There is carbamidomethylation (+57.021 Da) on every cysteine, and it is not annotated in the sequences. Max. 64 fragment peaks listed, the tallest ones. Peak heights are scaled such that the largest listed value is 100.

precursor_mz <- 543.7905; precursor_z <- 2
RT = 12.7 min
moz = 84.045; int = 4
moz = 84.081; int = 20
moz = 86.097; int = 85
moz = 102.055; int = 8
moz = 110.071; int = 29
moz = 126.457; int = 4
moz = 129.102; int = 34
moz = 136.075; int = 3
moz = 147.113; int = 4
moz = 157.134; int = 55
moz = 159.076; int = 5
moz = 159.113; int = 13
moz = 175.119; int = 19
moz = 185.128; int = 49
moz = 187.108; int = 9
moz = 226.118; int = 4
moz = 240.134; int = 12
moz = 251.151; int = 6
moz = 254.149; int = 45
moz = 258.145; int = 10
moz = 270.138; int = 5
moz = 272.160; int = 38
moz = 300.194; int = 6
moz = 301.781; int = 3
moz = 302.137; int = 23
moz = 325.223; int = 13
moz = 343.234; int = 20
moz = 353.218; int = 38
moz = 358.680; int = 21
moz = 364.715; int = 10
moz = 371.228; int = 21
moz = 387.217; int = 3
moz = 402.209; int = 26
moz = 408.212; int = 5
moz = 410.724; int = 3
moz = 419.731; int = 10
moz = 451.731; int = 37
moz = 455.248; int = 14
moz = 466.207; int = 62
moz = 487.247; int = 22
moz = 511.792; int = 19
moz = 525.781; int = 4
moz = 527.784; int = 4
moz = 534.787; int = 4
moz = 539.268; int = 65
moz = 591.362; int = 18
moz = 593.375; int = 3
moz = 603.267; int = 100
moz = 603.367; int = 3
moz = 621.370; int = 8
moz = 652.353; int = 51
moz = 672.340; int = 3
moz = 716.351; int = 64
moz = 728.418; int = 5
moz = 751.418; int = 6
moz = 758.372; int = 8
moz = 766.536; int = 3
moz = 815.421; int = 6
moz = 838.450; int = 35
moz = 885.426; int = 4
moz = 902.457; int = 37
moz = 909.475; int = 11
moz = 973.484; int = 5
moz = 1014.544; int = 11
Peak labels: 175.12 y1, 466.21 y4, 603.27 y5, 302.14 y5^2, 716.35 y6, 358.68 y6^2, 815.42 y7, 408.21 y7^2, 902.46 y8, 451.73 y8^2, 973.48 y9, 487.25 y9^2, 185.13 b2, 272.16 b3, 371.23 b4, 621.37 b6, 402.21 y4-CH4SO, 539.27 y5-CH4SO, 270.14 y5-CH4SO^2, 652.35 y6-CH4SO, 751.42 y7-CH4SO, 838.45 y8-CH4SO, 885.43 y8-NH3, 419.73 y8-CH4SO^2, 455.25 y9-CH4SO^2, 254.15 b3-H2O, 353.22 b4-H2O, 603.37 b6-H2O, 157.13 a2, 343.23 a4, 593.38 a6, 511.79 parent-CH4SO^2, 534.79 parent-H2O^2, 159.08 int AS, 159.11 int SV-CO, 187.11 int SV, 240.13 int ASV-H2O, 251.15 int IH, 258.15 int ASV, 300.19 int SVI, 86.10 imm. L/I, 110.07 imm. H
Ranked matches: {"IASVIHGM[+15.9949]SR": "99%"}
PTMs: oxidation on M8; Molecular formula: C45H79N15O14S; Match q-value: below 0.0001; Protein's organism: Sordaria macrospora; Measured neutral mass: 1085.566 Da; Residues the ladder does not order: G7-S9

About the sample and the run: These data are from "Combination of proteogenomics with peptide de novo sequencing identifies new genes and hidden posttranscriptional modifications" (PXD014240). Sample: Sordaria macrospora. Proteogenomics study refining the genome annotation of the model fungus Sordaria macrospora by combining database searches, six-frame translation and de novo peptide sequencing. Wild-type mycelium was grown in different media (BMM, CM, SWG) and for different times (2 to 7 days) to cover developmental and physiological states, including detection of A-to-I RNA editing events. Experimental condition: strain: R19027 (wild type); genotype: wild type; genome: PRJNA391581; material: mycelium; time: 7 days; medium: BMM liquid medium; method: trypsin digestion, pH 8. Protein cleavage by trypsin.